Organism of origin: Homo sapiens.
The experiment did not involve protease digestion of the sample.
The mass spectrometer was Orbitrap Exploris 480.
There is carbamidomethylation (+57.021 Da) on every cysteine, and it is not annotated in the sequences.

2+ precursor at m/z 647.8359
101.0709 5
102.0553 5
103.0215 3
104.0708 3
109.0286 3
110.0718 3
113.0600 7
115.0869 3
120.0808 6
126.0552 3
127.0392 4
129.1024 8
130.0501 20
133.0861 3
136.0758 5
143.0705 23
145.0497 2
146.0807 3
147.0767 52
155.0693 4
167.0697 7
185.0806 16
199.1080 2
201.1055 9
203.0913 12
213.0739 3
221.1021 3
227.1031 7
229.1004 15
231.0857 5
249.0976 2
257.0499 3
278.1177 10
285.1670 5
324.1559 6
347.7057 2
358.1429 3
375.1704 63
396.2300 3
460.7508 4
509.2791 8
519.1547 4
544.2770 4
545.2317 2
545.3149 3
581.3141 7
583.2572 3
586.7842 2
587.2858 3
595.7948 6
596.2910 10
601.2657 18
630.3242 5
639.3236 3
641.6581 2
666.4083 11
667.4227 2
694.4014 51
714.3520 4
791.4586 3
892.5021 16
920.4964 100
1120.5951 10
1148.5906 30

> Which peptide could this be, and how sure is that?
{"GARPQALPEPMQ": 0.99}

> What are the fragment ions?
920.4964 → b(9)
375.1704 → y(3)
147.0767 → y(1)
694.4014 → b(7)
1148.5906 → b(11)
130.0501 → y(1)-17
601.2657 → y(5)
892.5021 → a(9)
229.1004 → PM internal
666.4083 → a(7)
1120.5951 → a(11)
278.1177 → y(2)
201.1055 → PM-28 internal
509.2791 → b(10)(2+)
227.1031 → PE internal
581.3141 → b(6)
324.1559 → PEP internal
102.0553 → immonium E
101.0709 → a(2)
285.1670 → b(3)
460.7508 → b(9)(2+)
714.3520 → y(6)
396.2300 → b(8)(2+)
639.3236 → precursor-17(2+)
583.2572 → y(5)-18
791.4586 → b(8)
358.1429 → y(3)-17
347.7057 → b(7)(2+)
199.1080 → PE-28 internal

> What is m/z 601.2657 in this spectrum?
m/z 601.2657 corresponds to y(5), i.e. the last 5 residues (PEPMQ), charge 1+.

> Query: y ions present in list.
y1, y2, y3, y5 and y6.

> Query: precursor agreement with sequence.
The deviation from the calculated m/z of 647.8323 is +5.6 ppm.

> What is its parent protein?
Chromogranin-A (CHGA, P10645), residues 148 to 159.